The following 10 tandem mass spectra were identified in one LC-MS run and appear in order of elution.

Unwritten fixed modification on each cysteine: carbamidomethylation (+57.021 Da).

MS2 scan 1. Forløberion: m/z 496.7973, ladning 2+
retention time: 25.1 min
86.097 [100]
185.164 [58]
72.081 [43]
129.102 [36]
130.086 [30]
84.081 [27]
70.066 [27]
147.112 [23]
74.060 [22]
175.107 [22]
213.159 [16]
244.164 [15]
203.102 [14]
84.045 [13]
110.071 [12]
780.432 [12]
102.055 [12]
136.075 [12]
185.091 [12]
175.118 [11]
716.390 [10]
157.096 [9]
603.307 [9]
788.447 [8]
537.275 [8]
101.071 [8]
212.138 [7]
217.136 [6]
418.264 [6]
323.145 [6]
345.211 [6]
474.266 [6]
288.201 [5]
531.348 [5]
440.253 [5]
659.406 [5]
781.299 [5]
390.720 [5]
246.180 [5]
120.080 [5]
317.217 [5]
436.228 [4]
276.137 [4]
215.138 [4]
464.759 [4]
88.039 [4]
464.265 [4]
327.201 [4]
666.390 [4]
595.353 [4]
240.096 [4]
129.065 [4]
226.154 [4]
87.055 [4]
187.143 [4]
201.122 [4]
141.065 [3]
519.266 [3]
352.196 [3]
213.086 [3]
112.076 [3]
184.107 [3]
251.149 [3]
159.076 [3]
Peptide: LVNAHLTPK
Est. probability: 0.99
Not ruled out: none
Intensity explained: 65%
Fragment assignments: immonium L/I 86.097, a2 185.164, immonium V 72.081, y1-H2O 129.102, y1-NH3 130.086, immonium K-NH3 84.081, immonium P 70.066, y1 147.112, immonium T 74.060, b2 213.159, y2 244.164, immonium H 110.071, y7 780.432, int(NAH) 323.145, y3 345.211, y8++ 440.253, y7++ 390.720, int(NAHL) 436.228, int(LT) 215.138, b3 327.201, y6 666.390, y5 595.353, y2-H2O 226.154, immonium N 87.055, int(LT-CO) 187.143, int(HLT) 352.196, int(HL) 251.149

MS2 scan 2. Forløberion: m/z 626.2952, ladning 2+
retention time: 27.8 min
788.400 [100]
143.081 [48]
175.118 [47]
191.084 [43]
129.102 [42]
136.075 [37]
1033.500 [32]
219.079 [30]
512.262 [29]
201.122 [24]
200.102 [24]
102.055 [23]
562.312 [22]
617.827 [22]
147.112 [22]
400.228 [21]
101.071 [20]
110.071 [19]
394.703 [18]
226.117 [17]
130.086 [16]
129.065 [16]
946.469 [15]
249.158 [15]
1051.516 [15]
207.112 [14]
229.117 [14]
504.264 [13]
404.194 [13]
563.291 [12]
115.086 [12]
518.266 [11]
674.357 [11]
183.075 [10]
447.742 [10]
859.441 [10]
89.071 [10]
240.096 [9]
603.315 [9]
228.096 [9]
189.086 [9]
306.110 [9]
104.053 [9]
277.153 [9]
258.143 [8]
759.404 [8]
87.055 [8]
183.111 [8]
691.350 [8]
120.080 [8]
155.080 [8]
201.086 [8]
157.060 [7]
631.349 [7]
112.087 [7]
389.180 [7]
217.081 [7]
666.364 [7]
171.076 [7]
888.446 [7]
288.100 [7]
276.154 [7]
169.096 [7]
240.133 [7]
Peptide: SMSSAPQYPQR
Est. probability: 0.99
Not ruled out: none
Intensity explained: 41%
Fragment assignments: y6 788.400, y1 175.118, a2 191.084, immonium Y 136.075, y9 1033.500, b2 219.079, y3 400.228, immonium Q 101.071, y6++ 394.703, y8 946.469, y4 563.291, y7 859.441, b3 306.110, immonium M 104.053, y5 691.350, immonium R-NH3 112.087, int(PQY) 389.180, b3-H2O 288.100

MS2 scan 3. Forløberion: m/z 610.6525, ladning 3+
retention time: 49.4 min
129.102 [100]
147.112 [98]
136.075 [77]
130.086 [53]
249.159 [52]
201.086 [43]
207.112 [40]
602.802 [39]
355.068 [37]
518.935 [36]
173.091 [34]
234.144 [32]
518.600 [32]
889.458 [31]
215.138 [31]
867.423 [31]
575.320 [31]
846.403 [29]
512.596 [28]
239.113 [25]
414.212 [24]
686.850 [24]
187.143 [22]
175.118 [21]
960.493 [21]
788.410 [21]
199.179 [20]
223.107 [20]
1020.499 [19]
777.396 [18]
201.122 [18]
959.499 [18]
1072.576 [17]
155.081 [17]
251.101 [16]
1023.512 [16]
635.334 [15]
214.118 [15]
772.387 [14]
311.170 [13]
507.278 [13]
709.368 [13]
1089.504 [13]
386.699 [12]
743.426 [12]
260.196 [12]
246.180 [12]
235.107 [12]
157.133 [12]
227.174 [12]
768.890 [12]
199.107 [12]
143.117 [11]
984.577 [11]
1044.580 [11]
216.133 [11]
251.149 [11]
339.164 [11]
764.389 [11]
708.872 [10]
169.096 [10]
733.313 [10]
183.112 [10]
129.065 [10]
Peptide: YIHTLLTSEHQSSVSK
Est. probability: 0.99
Not ruled out: none
Intensity explained: 42%
Fragment assignments: y1-H2O 129.102, y1 147.112, immonium Y 136.075, y1-NH3 130.086, a2 249.159, y14+++ isotope 518.935, y2 234.144, y14+++ 518.600, b3 414.212, y14++ 777.396, y6 635.334, y7 772.387, y5 507.278, y13++ isotope 709.368, y10 1089.504, y7++ 386.699, y14-NH3++ 768.890, y2-H2O 216.133, y13++ 708.872

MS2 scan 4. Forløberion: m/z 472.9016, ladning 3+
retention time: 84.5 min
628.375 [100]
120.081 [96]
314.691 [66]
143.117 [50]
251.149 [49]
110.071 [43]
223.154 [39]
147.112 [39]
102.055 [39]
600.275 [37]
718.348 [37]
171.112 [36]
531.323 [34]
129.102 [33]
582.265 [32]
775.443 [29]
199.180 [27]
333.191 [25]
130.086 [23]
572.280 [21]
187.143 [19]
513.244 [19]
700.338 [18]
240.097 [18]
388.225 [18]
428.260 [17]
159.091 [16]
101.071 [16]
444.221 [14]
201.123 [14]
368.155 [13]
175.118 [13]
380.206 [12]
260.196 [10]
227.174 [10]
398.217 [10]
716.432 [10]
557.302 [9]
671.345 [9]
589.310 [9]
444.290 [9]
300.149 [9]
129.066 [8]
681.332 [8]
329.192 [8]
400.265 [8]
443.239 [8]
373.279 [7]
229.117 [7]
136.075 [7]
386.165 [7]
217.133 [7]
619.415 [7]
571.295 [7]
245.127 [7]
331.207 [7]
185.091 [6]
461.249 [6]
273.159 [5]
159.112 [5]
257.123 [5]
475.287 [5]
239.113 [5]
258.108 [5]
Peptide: HIFDSVEQQWK
Est. probability: 0.99
Not ruled out: none
Intensity explained: 56%
Fragment assignments: immonium F 120.081, b2 251.149, immonium H 110.071, a2 223.154, y1 147.112, immonium E 102.055, b5 600.275, y5 718.348, y1-H2O 129.102, b5-H2O 582.265, y2 333.191, y1-NH3 130.086, y4-NH3 572.280, b4 513.244, y5-H2O 700.338, int(EQ-H2O) 240.097, immonium W 159.091, immonium Q 101.071, y3-NH3 444.221, int(VE-CO) 201.123, int(EQQ-H2O) 368.155, b3-H2O 380.206, b3 398.217, y4 589.310, b6-H2O 681.332, y3-H2O 443.239, int(VE) 229.117, int(EQQ) 386.165, y4-H2O 571.295, y3 461.249, b4++ 257.123, int(EQ) 258.108

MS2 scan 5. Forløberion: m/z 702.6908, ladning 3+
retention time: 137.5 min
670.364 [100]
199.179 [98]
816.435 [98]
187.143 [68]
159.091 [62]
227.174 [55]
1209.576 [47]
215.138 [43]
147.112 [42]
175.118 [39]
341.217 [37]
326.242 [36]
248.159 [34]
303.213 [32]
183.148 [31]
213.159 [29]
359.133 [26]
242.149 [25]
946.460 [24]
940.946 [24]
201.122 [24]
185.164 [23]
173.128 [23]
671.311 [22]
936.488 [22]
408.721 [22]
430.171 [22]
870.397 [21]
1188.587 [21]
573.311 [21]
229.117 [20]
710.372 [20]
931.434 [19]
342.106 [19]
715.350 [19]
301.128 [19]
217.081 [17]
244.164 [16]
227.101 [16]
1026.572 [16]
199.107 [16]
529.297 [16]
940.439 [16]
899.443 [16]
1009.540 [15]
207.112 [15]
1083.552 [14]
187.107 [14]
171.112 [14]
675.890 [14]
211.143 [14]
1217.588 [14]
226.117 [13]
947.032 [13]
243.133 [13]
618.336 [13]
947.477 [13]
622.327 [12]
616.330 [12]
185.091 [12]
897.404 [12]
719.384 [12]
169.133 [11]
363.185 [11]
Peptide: LLLQYHEPELCSFLDTK
Est. probability: 0.90
Not ruled out: none
Intensity explained: 24%
Fragment assignments: a2 199.179, b2 227.174, y10 1209.576, y1 147.112, y2 248.159, y15++ isotope 940.946, int(YHE) 430.171, y7 870.397, y6 710.372, y15-H2O++ 931.434, y15++ 940.439, y3 363.185

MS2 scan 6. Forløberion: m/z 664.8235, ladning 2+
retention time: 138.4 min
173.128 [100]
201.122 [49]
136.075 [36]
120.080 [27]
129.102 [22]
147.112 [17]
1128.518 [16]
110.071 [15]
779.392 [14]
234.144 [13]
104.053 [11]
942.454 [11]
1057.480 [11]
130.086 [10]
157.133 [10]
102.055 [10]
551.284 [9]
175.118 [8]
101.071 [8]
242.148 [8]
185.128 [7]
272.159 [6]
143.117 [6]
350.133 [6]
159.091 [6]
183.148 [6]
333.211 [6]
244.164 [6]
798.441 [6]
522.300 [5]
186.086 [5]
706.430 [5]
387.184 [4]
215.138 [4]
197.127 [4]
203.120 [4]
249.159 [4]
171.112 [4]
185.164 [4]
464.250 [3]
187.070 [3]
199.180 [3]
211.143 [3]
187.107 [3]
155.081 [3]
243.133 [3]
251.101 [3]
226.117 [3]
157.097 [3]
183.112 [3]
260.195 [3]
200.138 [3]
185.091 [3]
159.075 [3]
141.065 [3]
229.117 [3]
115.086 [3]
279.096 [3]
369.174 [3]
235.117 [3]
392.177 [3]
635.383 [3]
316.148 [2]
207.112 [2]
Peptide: SLADYLDSMVSK
Est. probability: 0.99
Not ruled out: none
Intensity explained: 69%
Fragment assignments: a2 173.128, b2 201.122, immonium Y 136.075, y1-H2O 129.102, y1 147.112, y10 1128.518, y7 779.392, y2 234.144, immonium M 104.053, y8 942.454, y9 1057.480, y1-NH3 130.086, int(LA-CO) 157.133, y5 551.284, int(LA) 185.128, b3 272.159, int(ADY) 350.133, y3 333.211, a3 244.164, b4 387.184, y4 464.250, int(AD) 187.070, int(VS) 187.107, int(DY-CO) 251.101, b2-H2O 183.112, int(AD-CO) 159.075, int(LD) 229.117, int(DY) 279.096, b4-H2O 369.174, int(DYL) 392.177, int(LDS) 316.148

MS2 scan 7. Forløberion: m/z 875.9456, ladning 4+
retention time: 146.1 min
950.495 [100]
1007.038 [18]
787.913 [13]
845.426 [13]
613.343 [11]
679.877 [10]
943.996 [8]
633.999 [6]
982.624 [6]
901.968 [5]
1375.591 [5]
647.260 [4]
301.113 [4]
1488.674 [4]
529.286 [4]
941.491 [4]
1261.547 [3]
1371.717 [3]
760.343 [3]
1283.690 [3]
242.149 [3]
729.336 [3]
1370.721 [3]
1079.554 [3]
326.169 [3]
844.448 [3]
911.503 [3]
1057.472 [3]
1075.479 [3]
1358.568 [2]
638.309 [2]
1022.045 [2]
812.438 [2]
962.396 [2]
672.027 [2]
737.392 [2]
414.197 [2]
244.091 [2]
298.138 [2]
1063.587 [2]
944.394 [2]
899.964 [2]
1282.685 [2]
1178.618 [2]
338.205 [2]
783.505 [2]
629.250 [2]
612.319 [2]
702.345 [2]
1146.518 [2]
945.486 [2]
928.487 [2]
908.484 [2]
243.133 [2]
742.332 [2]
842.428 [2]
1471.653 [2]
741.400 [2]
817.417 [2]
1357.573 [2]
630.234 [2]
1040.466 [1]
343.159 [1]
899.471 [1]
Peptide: TDTGSNALDSLADNIIPIDTDATSLSTLRPWAR
Est. probability: 0.90
Not ruled out: none
Intensity explained: 72%
Fragment assignments: y17++ 950.495, y18++ 1007.038, y14++ 787.913, y15++ 845.426, y12++ 679.877, y17+++ 633.999, y16++ 901.968, b14 1375.591, b7 647.260, int(ADN) 301.113, b15 1488.674, y4 529.286, y17-H2O++ 941.491, b13 1261.547, b8 760.343, int(PID) 326.169, b11-H2O 1057.472, b11 1075.479, b14-NH3 1358.568, b10 962.396, y13++ 737.392, int(NALD) 414.197, y19++ 1063.587, b10-H2O 944.394, b7-H2O 629.250, b12 1146.518, b8-H2O 742.332, b15-NH3 1471.653, b14-H2O 1357.573, b7-NH3 630.234, int(DNI) 343.159

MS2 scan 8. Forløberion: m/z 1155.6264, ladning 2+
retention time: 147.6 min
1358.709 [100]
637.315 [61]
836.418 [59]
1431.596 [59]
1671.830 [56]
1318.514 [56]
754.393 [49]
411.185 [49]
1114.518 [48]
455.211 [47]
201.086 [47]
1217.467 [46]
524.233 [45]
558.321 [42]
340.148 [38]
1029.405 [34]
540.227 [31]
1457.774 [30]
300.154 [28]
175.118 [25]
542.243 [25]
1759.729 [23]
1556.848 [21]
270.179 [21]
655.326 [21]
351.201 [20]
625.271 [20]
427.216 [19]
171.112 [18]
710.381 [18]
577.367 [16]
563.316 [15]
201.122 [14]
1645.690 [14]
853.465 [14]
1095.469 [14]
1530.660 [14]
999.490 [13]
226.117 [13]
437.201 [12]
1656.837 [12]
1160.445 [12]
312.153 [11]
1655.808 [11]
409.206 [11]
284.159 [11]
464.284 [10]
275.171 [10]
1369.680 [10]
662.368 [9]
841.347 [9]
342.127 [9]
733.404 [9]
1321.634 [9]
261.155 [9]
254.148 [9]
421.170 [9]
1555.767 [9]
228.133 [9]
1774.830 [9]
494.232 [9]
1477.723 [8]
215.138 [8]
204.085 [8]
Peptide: (pyro)-QETISLVVVPSNVDIATTEALK
Est. probability: 0.90
Not ruled out: none
Intensity explained: 34%
Fragment assignments: y13 1358.709, b6-H2O 637.315, b7 754.393, b4 455.211, b5-H2O 524.233, y14 1457.774, int(DIA) 300.154, b5 542.243, y15 1556.848, b6 655.326, a4 427.216, b8 853.465, b4-H2O 437.201, int(VPS) 284.159, y6 662.368, b3 342.127, y7 733.404

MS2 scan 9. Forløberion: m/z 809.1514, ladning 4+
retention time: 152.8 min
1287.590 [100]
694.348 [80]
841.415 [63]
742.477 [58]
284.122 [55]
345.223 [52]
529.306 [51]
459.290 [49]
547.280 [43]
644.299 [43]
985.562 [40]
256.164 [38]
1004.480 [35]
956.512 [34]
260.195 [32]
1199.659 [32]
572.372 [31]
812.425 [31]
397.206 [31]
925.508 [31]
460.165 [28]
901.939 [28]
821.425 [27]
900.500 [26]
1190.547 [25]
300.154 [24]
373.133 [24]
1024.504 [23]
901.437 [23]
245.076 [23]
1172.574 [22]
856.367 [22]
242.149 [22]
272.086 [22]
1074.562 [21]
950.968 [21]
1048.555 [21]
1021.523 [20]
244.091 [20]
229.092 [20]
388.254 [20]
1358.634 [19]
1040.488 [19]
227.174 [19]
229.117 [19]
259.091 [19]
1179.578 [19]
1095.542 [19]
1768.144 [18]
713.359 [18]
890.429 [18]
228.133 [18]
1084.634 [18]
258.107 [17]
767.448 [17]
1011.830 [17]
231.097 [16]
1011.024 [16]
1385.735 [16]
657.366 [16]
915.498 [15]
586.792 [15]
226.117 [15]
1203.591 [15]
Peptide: ALALGASTVMMGSLLAATSEAPGEYFFSDGIR
Est. probability: 0.90
Not ruled out: none
Intensity explained: 35%
Fragment assignments: y11 1287.590, y6 694.348, y7 841.415, int(PGE) 284.122, y3 345.223, y5 547.280, y11++ 644.299, b3 256.164, y8 1004.480, y10 1190.547, b13-H2O 1172.574, int(ALG) 242.149, y12 1358.634, b10 915.498, int(APG) 226.117

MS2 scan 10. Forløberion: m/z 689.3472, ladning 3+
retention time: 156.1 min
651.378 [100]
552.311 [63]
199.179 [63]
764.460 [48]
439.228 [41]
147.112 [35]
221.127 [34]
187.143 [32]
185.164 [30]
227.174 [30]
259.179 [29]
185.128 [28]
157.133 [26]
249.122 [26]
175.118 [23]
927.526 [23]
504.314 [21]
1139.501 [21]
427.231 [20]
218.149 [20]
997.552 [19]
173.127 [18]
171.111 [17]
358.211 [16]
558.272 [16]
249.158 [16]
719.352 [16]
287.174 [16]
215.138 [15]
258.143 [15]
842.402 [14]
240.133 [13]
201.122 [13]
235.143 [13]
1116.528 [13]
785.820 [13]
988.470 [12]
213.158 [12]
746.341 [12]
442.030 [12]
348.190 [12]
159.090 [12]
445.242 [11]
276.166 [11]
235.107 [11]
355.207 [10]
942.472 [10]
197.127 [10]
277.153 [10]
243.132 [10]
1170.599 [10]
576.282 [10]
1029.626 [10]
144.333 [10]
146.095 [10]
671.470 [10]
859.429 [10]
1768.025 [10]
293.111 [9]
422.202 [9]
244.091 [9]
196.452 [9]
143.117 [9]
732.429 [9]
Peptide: ALQGSFYEGDAYIVLYTR
Est. probability: 0.99
Not ruled out: none
Intensity explained: 34%
Fragment assignments: y5 651.378, y4 552.311, y6 764.460, y3 439.228, b2 185.128, a2 157.133, y1 175.118, y7 927.526, b11 1139.501, int(AYI) 348.190, y2 276.166, y10 1170.599, y3-NH3 422.202, int(GDA) 244.091

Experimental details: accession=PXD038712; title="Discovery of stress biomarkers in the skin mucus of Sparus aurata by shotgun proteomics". Sample origin: Sparus aurata. Experimental condition: material: skin mucus; treatment: hypoxia. Digestion was done with trypsin. Run on Q Exactive.